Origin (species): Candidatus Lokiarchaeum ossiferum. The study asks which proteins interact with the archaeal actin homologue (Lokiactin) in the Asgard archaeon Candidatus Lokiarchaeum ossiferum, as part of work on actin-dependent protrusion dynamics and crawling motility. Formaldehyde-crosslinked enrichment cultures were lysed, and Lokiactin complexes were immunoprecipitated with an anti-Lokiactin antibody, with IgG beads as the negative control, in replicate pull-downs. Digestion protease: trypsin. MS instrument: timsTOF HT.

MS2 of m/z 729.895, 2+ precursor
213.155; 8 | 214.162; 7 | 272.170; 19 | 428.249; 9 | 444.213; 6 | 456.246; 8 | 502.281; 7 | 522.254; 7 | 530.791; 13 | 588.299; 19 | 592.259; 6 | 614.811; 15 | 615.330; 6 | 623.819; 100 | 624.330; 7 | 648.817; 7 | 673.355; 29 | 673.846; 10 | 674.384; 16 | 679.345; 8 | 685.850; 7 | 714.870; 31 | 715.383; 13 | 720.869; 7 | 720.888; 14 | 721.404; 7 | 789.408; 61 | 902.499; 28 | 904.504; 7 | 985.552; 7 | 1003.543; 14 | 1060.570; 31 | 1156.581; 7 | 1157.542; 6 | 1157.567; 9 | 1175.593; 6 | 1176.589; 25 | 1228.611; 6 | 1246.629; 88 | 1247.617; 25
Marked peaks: {"a5": 428.249, "b5": 456.246, "y9++": 530.791, "y10++": 588.299, "y11-H2O++": 614.811, "y11++": 623.819, "y12++": 673.355, "y5": 674.384, "parent-H2O++": 720.888, "y6": 789.408, "y7": 902.499, "y8": 1003.543, "y9": 1060.570, "y10": 1175.593, "y11-H2O": 1228.611, "y11": 1246.629}
Suggested sequence: LVADGTIDELREK (0.99)
Chemical formula: C62H107N17O23; Monoisotopic mass: 1457.7726 Da; Cleavages seen: 8 of 12; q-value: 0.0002; Source protein: Trehalose/maltose import ATP-binding protein MalK (NEF87_000752, A0ABY6HQ13); Protein positions: 216-228; Organism: Candidatus Lokiarchaeum; Residues the ladder does not order: E9-K13